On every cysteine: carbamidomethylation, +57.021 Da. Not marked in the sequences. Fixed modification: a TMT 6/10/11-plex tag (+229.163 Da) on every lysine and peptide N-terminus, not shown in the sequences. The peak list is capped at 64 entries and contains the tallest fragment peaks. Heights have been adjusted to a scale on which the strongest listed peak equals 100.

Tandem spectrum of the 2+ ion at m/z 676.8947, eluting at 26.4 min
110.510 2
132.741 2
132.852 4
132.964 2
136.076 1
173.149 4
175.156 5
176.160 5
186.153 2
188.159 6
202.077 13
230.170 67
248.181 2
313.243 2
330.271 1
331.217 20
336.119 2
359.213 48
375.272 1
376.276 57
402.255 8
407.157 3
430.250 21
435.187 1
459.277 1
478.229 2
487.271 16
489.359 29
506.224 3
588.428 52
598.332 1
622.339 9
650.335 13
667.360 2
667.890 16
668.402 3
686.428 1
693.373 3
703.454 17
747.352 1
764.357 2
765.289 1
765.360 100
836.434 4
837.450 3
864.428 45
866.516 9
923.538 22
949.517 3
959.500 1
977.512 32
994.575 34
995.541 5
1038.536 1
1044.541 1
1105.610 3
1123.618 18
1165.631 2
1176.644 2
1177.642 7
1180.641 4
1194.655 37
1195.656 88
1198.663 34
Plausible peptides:
1) EAGYDVIK, confident, 99%
Molecular formula: C56[13C]8H103N11[15N]2O18; Calculated mass: 1351.7753 Da; Explained intensity: 70%; Order not fixed by the main ion series: none
Fragment matches:
ion	m/z
y1+	376.276
y2+	489.359
y3+	588.428
y4+	703.454
y5+	866.516
y6+	923.538
y7+	994.575
b1+	359.213
b2+	430.250
b3+	487.271
b4+	650.335
b5+	765.360
b6+	864.428
b7+	977.512
y4-NH3+	686.428
b5-H2O+	747.352
b7-H2O+	959.500
a1+	331.217
a2+	402.255
a3+	459.277
a4+	622.339
a6+	836.434
a7+	949.517
precursor-H2O++	667.890
int(GYD)	336.119
int(AGYD)	407.157
int(GYDV)	435.187
Y immonium	136.076
whole tag	230.170

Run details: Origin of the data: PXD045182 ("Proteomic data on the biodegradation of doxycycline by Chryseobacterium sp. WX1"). The sample under study is from Chryseobacterium sp. P567. Sample conditions: strain: WX1; material: cells; time: 24 h; medium: doxycycline degradation medium. Protease: trypsin. Setup: Orbitrap Exploris 480, HCD.